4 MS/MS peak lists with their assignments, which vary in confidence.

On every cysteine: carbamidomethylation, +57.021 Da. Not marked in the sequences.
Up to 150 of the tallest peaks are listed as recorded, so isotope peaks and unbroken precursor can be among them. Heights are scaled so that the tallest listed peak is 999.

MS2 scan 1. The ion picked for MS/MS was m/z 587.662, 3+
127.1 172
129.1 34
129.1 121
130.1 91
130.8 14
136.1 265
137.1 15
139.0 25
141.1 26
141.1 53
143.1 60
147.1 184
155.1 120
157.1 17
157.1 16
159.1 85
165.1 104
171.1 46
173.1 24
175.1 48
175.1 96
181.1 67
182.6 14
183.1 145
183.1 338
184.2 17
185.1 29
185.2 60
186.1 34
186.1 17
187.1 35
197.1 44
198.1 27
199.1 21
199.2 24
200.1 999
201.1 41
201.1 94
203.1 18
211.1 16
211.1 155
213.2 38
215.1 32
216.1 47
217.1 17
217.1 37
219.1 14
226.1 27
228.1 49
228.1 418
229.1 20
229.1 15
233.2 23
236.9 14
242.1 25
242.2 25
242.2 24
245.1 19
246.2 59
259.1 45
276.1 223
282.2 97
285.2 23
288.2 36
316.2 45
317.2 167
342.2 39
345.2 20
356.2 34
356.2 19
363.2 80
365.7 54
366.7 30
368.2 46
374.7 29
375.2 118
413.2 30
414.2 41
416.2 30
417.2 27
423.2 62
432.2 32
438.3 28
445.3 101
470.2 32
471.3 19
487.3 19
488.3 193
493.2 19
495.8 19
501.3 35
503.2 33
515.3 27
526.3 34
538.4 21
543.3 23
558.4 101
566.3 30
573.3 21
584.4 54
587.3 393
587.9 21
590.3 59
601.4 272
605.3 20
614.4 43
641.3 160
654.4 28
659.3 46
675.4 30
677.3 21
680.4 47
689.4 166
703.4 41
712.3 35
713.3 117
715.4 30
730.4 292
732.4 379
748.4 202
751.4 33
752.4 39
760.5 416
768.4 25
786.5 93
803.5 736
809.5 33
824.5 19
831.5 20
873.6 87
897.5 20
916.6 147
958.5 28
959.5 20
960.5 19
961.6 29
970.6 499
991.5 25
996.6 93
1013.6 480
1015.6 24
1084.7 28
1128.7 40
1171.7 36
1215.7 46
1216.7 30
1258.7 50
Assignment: none found

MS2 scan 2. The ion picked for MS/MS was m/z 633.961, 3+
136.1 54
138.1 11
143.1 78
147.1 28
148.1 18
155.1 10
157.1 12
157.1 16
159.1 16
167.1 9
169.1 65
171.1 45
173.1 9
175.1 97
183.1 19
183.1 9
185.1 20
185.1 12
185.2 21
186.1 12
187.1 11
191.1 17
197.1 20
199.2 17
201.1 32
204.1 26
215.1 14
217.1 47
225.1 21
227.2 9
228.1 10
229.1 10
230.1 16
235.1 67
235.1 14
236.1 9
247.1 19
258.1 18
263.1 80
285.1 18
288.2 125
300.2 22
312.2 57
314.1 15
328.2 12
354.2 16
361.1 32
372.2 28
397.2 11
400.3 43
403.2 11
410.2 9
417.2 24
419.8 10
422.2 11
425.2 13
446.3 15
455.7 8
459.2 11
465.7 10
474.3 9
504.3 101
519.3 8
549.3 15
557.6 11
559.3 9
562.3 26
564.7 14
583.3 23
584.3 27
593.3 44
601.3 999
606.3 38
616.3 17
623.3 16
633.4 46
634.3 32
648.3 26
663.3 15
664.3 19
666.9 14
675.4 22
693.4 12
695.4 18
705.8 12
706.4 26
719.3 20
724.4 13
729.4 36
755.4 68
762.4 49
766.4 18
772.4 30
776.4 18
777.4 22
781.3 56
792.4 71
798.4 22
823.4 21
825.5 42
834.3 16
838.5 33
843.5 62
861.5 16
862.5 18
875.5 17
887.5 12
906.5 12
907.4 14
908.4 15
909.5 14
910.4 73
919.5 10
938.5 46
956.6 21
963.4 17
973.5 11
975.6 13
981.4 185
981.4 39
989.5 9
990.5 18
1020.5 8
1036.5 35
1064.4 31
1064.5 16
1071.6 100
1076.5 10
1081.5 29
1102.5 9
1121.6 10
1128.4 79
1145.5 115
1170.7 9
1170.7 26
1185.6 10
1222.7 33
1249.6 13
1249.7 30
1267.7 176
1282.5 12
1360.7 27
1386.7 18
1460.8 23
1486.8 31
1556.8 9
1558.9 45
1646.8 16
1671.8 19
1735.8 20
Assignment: YALREDGNEPGAWEHR 0.35
Matched peaks:
601.3: b11^2
981.4: y8
1267.7: y11
1145.5: b10
504.3: b4
175.1: y1
1128.4: b10-NH3
755.4: y6
235.1: b2
312.2: y2
217.1: b2-H2O

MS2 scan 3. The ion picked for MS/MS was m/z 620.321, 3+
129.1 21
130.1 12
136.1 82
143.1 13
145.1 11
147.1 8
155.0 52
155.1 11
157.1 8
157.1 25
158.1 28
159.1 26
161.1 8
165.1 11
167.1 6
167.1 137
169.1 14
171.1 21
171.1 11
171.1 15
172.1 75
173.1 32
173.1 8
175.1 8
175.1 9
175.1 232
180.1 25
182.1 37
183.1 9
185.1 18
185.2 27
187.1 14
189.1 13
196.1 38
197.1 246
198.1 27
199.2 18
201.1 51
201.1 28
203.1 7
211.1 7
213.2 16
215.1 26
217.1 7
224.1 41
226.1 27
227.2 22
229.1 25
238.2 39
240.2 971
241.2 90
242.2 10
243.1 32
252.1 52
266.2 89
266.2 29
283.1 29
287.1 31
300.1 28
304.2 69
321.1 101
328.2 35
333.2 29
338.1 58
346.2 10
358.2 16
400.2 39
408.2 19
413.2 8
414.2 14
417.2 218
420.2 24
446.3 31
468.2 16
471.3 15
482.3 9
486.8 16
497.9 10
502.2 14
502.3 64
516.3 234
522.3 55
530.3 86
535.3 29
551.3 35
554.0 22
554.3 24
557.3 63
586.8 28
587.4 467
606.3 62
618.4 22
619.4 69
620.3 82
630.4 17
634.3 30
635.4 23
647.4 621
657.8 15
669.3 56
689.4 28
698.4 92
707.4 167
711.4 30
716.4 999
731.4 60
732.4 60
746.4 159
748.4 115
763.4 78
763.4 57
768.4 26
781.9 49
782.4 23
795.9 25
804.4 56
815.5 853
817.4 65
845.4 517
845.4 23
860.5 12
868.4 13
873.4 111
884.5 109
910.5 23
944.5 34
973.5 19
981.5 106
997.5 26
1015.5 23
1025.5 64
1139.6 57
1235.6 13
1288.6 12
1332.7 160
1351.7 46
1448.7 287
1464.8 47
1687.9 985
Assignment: no peptide assigned

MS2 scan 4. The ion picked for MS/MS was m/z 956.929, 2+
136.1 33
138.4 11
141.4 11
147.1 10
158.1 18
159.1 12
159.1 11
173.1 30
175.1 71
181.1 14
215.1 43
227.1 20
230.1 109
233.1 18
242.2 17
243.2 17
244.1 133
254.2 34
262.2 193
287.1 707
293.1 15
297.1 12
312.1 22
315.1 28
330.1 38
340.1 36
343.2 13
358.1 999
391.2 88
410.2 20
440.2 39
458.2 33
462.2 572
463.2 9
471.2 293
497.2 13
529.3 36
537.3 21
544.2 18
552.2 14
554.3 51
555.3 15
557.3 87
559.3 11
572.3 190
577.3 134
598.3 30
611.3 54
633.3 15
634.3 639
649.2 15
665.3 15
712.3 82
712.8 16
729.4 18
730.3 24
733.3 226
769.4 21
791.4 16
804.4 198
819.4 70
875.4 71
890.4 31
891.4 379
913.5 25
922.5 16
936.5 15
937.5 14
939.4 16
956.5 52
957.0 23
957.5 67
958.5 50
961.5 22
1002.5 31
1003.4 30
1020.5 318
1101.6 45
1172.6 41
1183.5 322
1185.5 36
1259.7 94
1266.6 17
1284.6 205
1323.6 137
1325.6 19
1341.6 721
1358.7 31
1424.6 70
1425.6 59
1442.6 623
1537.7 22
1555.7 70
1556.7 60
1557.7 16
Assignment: QTQITGTDGLTDTGN[Deamidated]DM[Oxidation]K 0.75
Matched peaks:
358.1: b3
1341.6: y13
1442.6: y14
1183.5: y11
471.2: b4
1284.6: y12
572.3: b5
1323.6: y13-H2O
230.1: b2
391.2: y3-H2O
712.3: b7-H2O
1555.7: y15
1424.6: y14-H2O
1556.7: y15 iso1
611.3: b6-H2O
554.3: b5-H2O
330.1: a3
340.1: b3-H2O
730.3: b7
1537.7: y15-H2O
769.4: y15-H2O^2
147.1: y1

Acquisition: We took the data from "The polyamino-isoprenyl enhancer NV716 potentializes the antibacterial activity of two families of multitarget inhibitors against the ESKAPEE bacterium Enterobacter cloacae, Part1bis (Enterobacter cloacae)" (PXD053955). The material is from Enterobacter cloacae. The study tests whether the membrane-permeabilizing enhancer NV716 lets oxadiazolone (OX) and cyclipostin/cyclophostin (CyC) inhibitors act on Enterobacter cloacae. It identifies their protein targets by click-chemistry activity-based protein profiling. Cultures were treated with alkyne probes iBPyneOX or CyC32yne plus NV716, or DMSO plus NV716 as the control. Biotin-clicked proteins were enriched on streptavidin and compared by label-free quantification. The proteins had been digested by trypsin. MS instrument: Q Exactive Plus. Fragment m/z values are accurate only to about 0.5.